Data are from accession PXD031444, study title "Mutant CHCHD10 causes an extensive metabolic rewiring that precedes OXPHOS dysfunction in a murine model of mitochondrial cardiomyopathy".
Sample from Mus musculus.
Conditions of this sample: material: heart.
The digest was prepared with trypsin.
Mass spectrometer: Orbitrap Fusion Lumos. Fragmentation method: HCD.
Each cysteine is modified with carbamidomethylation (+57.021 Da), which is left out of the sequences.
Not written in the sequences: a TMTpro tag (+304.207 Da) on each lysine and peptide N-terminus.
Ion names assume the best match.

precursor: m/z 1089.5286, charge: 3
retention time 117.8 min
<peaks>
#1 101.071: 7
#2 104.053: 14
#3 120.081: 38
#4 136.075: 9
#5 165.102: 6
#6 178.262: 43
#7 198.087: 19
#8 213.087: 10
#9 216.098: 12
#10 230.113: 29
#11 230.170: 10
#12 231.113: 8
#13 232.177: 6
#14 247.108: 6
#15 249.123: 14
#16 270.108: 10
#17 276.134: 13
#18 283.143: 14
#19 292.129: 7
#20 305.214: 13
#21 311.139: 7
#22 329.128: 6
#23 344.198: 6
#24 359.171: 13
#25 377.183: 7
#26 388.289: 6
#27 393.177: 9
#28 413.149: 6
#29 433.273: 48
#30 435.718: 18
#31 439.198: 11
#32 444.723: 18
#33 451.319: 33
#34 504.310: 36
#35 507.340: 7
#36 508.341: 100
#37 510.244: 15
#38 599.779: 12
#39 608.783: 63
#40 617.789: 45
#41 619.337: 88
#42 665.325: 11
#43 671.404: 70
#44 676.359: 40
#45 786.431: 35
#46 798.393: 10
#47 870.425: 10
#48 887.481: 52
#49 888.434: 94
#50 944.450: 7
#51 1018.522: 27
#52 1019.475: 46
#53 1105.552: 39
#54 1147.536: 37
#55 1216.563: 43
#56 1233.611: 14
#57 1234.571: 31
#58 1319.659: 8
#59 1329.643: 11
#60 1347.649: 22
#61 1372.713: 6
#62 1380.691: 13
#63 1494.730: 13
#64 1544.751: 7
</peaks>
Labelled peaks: 101.071: immonium Q, 104.053: immonium M, 120.081: immonium F, 136.075: immonium Y, 198.087: QS-H2O internal, 213.087: PD internal, 216.098: QS internal, 230.113: TQ internal, 231.113: FT-H2O internal, 249.123: FT internal, 270.108: DGP internal, 276.134: FQ internal, 283.143: YF-CO internal, 292.129: QY internal, 305.214: intact tag, 311.139: YF internal, 359.171: FTQ-H2O internal, 377.183: FTQ internal, 393.177: TQY internal, 433.273: b1, 439.198: QYF internal, 451.319: y1, 504.310: b2, 508.341: y2, 619.337: b3, 671.404: y3, 676.359: b4, 786.431: y4, 870.425: b6-H2O, 887.481: y5, 888.434: b6, 1018.522: y6, 1019.475: b7, 1105.552: y7, 1147.536: b8, 1216.563: b9-H2O, 1233.611: y8, 1234.571: b9, 1319.659: a10, 1329.643: b10-H2O, 1347.649: b10, 1380.691: y9, 1494.730: b11
Proposed peptide: QADGPDMQSLFTQYFQSMTDYGK (prob. 99%)
Mods: only the fixed ones | Chemical formula: C132[13C]14H218N30[15N]4O46S2 | Monoisotopic mass: 3265.5557 Da | Error: +2.5 ppm | Matched intensity: 79% | Cleavages seen: 19 of 22 | Source protein: Apolipoprotein A-II (Apoa2, P09813) | Protein positions: 24-46 | Taxon: Mus musculus | Order taken from the database: P5-D6, T12-Y14